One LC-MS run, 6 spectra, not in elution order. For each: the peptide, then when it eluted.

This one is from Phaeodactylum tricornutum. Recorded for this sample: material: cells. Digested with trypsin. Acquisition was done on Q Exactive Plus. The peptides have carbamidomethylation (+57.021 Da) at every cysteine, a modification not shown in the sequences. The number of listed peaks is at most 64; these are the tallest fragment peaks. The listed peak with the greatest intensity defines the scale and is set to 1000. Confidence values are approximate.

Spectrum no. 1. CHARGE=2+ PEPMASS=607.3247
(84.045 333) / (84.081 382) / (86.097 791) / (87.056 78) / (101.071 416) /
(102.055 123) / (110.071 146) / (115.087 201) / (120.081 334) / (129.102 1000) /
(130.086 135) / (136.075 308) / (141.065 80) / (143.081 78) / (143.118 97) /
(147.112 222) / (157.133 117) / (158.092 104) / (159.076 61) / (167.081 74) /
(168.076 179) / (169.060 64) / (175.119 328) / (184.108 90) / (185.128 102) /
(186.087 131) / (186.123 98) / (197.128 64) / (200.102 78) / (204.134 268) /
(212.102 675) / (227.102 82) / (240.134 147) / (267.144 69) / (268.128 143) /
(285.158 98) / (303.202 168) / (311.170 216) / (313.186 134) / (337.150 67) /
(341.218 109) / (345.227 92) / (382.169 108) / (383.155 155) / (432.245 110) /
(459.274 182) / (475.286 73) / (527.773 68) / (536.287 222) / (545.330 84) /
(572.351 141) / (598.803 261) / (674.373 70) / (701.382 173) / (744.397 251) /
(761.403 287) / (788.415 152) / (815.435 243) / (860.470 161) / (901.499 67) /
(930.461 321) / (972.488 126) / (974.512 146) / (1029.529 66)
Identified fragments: 147.11 y(1)+; 204.13 y(2)+; 303.20 y(3)+; 432.25 y(4)+; 545.33 y(5)+; 674.37 y(6)+; 761.40 y(7)+; 860.47 y(8)+; 974.51 y(9)+; 536.29 y(10)++; 143.08 b(2)+; 240.13 b(3)+; 129.10 y(1)-H2O+; 130.09 y(1)-NH3+; 186.12 y(2)-H2O+; 527.77 y(10)-NH3++; 337.15 b(4)-NH3+; 115.09 a(2)+; 311.17 int PNV; 84.05 imm. E-H2O; 84.08 imm. K-NH3; 86.10 imm. L/I; 87.06 imm. N; 102.06 imm. E
Rank 1: AAPNVSEIEVGK [0.99]
Another precursor seems to contribute: LAQLSPELQSK (2+), giving 185.13 b(2)+; 313.19 b(3)+; 475.29 y(4)+; 701.38 y(6)+; 788.42 y(7)+; 901.50 y(8)+
RT: 33.3 min

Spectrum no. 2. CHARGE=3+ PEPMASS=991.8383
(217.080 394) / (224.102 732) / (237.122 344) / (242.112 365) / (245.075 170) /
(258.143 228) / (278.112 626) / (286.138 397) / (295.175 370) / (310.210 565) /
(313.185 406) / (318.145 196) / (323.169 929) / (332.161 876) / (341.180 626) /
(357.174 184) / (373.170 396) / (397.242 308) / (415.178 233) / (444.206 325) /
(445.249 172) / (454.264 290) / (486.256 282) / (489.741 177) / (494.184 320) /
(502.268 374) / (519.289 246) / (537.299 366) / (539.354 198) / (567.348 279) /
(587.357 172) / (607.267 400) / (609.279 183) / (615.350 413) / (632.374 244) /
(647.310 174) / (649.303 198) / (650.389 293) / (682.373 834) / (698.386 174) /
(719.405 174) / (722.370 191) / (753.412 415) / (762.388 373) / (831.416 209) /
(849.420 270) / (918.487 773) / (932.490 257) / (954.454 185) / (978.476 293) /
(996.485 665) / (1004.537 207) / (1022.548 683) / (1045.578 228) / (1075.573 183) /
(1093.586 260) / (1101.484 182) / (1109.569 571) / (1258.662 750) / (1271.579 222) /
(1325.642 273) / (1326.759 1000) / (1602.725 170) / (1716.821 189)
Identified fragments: 237.12 y(2)+; 609.28 y(6)+; 722.37 y(7)+; 918.49 y(9)+; 1258.66 y(13)+; 332.16 b(3)+; 445.25 b(4)+; 502.27 b(5)+; 615.35 b(6)+; 762.39 b(7)+; 849.42 b(8)+; 996.49 b(9)+; 1109.57 b(10)+; 1325.64 b(12)+; 1602.73 b(14)+; 698.39 b(7)-CH4SO+; 831.42 b(8)-H2O+; 932.49 b(9)-CH4SO+; 978.48 b(9)-H2O+; 587.36 a(6)+; 224.10 int PGS-H2O; 242.11 int PGS; 258.14 int LSG; 286.14 int GLD; 310.21 int PVL; 318.15 int M[Oxidation]IG; 341.18 int PGSV; 357.17 int GLDA; 373.17 int SGLD; 397.24 int PVLS; 454.26 int PVLSG; 494.18 int SEYN; 537.30 int PGSVPV; 567.35 int PVLSGL
Rank 1: LAM[Oxidation]IGIM[Oxidation]SFISEYNIPGSVPVLSGLDAF [0.99]
RT: 106.6 min

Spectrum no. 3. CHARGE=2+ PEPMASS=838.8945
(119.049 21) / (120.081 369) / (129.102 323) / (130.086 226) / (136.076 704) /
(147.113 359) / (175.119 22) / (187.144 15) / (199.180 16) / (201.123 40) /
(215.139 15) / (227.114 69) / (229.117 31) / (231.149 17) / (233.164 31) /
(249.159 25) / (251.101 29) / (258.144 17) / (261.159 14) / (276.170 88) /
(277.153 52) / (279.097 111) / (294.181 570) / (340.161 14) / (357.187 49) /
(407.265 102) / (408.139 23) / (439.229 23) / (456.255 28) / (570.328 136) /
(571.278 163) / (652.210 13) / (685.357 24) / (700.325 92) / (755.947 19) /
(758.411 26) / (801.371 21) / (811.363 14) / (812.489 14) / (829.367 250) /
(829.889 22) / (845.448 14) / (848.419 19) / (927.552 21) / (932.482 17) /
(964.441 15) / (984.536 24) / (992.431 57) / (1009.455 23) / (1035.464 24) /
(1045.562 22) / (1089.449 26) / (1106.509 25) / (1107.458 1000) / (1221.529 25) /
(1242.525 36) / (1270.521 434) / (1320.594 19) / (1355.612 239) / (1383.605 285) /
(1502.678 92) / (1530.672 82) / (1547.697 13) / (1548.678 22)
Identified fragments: 147.11 y(1)+; 294.18 y(2)+; 407.27 y(3)+; 570.33 y(4)+; 685.36 y(5)+; 848.42 y(6)+; 1106.51 y(8)+; 1221.53 y(9)+; 1320.59 y(10)+; 357.19 b(3)+; 456.26 b(4)+; 571.28 b(5)+; 700.33 b(6)+; 829.37 b(7)+; 992.43 b(8)+; 1107.46 b(9)+; 1270.52 b(10)+; 1383.61 b(11)+; 1530.67 b(12)+; 129.10 y(1)-H2O+; 130.09 y(1)-NH3+; 276.17 y(2)-H2O+; 277.15 y(2)-NH3+; 340.16 b(3)-NH3+; 439.23 b(4)-NH3+; 811.36 b(7)-H2O+; 1089.45 b(9)-H2O+; 801.37 a(7)+; 964.44 a(8)+; 1242.53 a(10)+; 1355.61 a(11)+; 1502.68 a(12)+; 829.89 prec-H2O++; 233.16 int LF-CO; 251.10 int YD-CO; 261.16 int LF; 279.10 int YD; 408.14 int EYD; 120.08 imm. F; 136.08 imm. Y
Rank 1: [Acetyl]-ASRVDEEYDYLFK [0.99]
RT: 61.5 min

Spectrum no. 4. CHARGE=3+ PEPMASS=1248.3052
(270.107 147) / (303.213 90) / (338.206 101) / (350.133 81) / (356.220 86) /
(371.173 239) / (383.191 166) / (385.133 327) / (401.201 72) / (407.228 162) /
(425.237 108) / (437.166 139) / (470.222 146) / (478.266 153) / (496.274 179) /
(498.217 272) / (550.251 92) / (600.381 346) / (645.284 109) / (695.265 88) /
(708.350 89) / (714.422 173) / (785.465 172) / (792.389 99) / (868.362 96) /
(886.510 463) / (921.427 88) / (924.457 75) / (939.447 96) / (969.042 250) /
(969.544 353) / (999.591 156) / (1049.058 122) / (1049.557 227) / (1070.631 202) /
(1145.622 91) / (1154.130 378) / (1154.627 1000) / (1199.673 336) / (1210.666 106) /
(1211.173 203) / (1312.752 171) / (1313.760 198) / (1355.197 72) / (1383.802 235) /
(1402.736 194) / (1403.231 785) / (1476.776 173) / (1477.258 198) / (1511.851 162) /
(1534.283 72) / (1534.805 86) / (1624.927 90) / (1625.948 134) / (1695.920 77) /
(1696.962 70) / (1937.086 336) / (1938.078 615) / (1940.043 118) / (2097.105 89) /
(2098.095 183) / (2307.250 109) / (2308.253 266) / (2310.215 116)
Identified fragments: 303.21 y(2)+; 600.38 y(5)+; 714.42 y(6)+; 785.47 y(7)+; 886.51 y(8)+; 999.59 y(9)+; 1070.63 y(10)+; 1199.67 y(11)+; 1312.75 y(12)+; 1383.80 y(13)+; 1511.85 y(14)+; 1624.93 y(15)+; 1937.09 y(19)+; 969.04 y(19)++; 2097.11 y(20)+; 1049.06 y(20)++; 2307.25 y(22)+; 1154.13 y(22)++; 1210.67 y(23)++; 1402.74 y(27)++; 356.22 b(3)+; 939.45 b(8)+; 1145.62 y(22)-NH3++; 338.21 b(3)-H2O+; 425.24 b(4)-H2O+; 496.27 b(5)-H2O+; 921.43 b(8)-H2O+; 270.11 int PGD; 350.13 int AYD; 371.17 int PIC; 385.13 int PGDD; 437.17 int SAYD; 498.22 int PGDDI; 969.54 y(19)++ isotope; 1049.56 y(20)++ isotope; 1154.63 y(22)++ isotope; 1211.17 y(23)++ isotope; 1313.76 y(12)+ isotope; 1938.08 y(19)+ isotope; 2098.10 y(20)+ isotope; 2308.25 y(22)+ isotope
Rank 1: ELLSAYDFPGDDIPICPGSALQAIEAITANPTVKR [0.99]
RT: 91.8 min

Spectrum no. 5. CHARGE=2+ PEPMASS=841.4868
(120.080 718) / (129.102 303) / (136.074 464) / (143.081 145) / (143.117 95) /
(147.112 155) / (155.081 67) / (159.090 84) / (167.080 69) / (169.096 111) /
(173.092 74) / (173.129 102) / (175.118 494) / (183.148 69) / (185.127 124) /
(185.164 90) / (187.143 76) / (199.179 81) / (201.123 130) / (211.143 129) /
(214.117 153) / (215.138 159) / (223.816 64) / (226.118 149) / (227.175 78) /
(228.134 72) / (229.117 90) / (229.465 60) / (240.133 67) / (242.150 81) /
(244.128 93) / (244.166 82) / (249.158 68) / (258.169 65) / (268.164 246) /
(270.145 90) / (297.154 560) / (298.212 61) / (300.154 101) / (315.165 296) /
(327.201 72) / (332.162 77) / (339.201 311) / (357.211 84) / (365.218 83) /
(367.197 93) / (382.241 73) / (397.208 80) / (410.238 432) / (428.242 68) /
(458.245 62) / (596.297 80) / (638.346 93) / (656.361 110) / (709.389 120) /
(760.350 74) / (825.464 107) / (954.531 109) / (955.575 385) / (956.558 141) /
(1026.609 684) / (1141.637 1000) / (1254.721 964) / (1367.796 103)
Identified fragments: 175.12 y(1)+; 955.58 y(8)+; 1026.61 y(9)+; 1141.64 y(10)+; 1254.72 y(11)+; 1367.80 y(12)+; 143.08 b(2)+; 214.12 b(3)+; 315.17 b(4)+; 656.36 b(7)+; 825.46 y(7)-NH3+; 297.15 b(4)-H2O+; 410.24 b(5)-H2O+; 638.35 b(7)-H2O+; 709.39 b(8)-H2O+; 155.08 int AT-H2O; 169.10 int PA; 173.09 int AT; 173.13 int LS-CO; 183.15 int IP-CO; 185.13 int AI; 187.14 int TL-CO; 199.18 int LL-CO; 201.12 int LS; 211.14 int IP; 215.14 int TL; 226.12 int AAT-H2O; 227.18 int LL; 229.12 int LD; 244.13 int AAT; 300.15 int LDA; 357.21 int AATL; 397.21 int DAIP; 159.09 imm. W
Rank 1: AAATLLDAIPALSWLR [0.99]
RT: 91.9 min

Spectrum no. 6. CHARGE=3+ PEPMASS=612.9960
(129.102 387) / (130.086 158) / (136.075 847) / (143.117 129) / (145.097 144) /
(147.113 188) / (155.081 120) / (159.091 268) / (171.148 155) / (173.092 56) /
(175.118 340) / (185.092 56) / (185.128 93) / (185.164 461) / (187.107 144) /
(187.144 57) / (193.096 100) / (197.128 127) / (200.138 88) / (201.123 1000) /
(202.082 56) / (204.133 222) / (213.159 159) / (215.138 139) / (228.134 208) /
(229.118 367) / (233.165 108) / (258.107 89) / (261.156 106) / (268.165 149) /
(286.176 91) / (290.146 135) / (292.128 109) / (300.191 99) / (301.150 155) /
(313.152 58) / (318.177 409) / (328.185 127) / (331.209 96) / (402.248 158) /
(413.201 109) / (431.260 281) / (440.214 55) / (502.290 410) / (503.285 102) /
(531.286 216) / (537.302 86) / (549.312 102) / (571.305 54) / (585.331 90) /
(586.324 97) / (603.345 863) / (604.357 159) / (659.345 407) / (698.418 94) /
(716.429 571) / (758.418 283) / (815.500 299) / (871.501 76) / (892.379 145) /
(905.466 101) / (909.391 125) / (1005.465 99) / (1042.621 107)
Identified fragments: 147.11 y(1)+; 204.13 y(2)+; 318.18 y(3)+; 431.26 y(4)+; 603.35 y(6)+; 716.43 y(7)+; 815.50 y(8)+; 1042.62 y(11)+; 229.12 b(2)+; 909.39 b(9)+; 129.10 y(1)-H2O+; 130.09 y(1)-NH3+; 187.11 y(2)-NH3+; 301.15 y(3)-NH3+; 585.33 y(6)-H2O+; 586.32 y(6)-NH3+; 698.42 y(7)-H2O+; 413.20 b(4)-H2O+; 201.12 a(2)+; 145.10 int TA-CO; 155.08 int TA-H2O; 173.09 int TA; 185.13 int AL; 185.16 int IV-CO; 187.14 int LT-CO; 197.13 int LT-H2O; 200.14 int LN-CO; 202.08 int NS; 213.16 int IV; 215.14 int LT; 228.13 int LN; 268.17 int LTA-H2O; 286.18 int LTA; 136.08 imm. Y
Rank 1: DLTTNSYGGIVLTALNGK [0.99]
RT: 71.5 min